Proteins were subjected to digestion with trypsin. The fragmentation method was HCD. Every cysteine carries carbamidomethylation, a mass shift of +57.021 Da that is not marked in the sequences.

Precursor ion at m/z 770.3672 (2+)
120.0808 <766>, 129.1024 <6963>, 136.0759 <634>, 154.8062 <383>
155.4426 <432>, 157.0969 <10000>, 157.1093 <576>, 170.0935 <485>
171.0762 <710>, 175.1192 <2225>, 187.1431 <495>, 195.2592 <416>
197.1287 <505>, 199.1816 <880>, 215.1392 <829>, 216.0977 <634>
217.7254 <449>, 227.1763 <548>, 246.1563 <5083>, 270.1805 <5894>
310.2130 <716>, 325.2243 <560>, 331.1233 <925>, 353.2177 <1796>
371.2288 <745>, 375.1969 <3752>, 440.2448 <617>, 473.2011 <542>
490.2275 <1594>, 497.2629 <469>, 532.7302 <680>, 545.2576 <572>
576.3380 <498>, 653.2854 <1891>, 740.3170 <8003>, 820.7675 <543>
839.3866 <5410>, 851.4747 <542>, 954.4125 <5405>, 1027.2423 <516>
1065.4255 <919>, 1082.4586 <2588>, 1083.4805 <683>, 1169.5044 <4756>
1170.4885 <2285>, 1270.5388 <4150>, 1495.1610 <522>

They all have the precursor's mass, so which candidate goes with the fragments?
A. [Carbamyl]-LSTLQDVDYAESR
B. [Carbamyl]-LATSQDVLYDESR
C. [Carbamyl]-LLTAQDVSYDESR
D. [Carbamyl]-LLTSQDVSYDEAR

D
Matching b and y ions: 6 for A, 2 for B, 6 for C and 14 for D.

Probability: 0.99
Assigned peaks:
157.0969  b1
740.3170  y6
129.1024  a1
270.1805  b2
839.3866  y7
954.4125  y8
246.1563  y2
1169.5044  y10
1270.5388  y11
375.1969  y3
1082.4586  y9
175.1192  y1
653.2854  y5
353.2177  b3-H2O
490.2275  y4
331.1233  int SQD
215.1392  int LT
371.2288  b3
532.7302  y9-H2O²⁺
136.0759  immonium Y
216.0977  int SQ
440.2448  b4-H2O
157.1093  y1-H2O
473.2011  y4-NH3
197.1287  int LT-H2O
187.1431  int LT-CO